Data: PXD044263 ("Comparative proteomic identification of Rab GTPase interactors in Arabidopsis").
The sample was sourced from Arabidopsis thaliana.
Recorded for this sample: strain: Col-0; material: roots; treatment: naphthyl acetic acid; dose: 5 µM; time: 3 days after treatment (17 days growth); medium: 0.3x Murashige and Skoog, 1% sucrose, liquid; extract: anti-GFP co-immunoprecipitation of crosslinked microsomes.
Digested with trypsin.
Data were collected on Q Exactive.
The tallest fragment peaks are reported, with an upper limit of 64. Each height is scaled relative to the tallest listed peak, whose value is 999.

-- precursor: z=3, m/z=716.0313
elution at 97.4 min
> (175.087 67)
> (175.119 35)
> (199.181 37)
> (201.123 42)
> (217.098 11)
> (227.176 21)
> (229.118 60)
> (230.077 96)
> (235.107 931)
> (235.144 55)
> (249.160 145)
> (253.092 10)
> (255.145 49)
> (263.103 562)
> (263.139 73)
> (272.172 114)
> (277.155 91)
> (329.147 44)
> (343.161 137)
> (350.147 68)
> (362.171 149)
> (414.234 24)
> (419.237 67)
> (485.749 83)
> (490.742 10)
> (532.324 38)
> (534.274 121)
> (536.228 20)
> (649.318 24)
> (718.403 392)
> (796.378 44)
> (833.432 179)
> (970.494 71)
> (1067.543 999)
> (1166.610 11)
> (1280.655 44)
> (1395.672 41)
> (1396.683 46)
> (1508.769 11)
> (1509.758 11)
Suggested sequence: DFVYLLDNVPHDWLFPR 99%
Modified residues: none | Chemical formula: C104H144N24O26 | Precursor mass error: +1.7 ppm | Cleavages seen: 14 of 16 | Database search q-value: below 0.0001 | Precursor neutral mass: 2145.072 Da | Order taken from the database: D1-F2, Y4-L5
Fragment matches: 1067.543: y8, 235.107: a2, 263.103: b2, 718.403: y5, 833.432: y6, 362.171: b3, 249.160: YL-28 internal, 343.161: LDN internal, 534.274: y8^2, 272.172: y2, 230.077: DN internal, 277.155: YL internal, 485.749: y7^2, 263.139: VY internal, 970.494: y7, 350.147: PHD internal, 419.237: y3, 229.118: LD internal, 235.144: VY-28 internal, 255.145: y2-17, 1396.683: y11+i, 1280.655: y10, 329.147: DNV internal, 796.378: PHDWLF internal, 201.123: LD-28 internal, 1395.672: y11, 532.324: y4, 199.181: LL-28 internal, 175.119: y1, 227.176: LL internal, 536.228: PHDW internal, 1166.610: y9, 1508.769: y12, 253.092: HD internal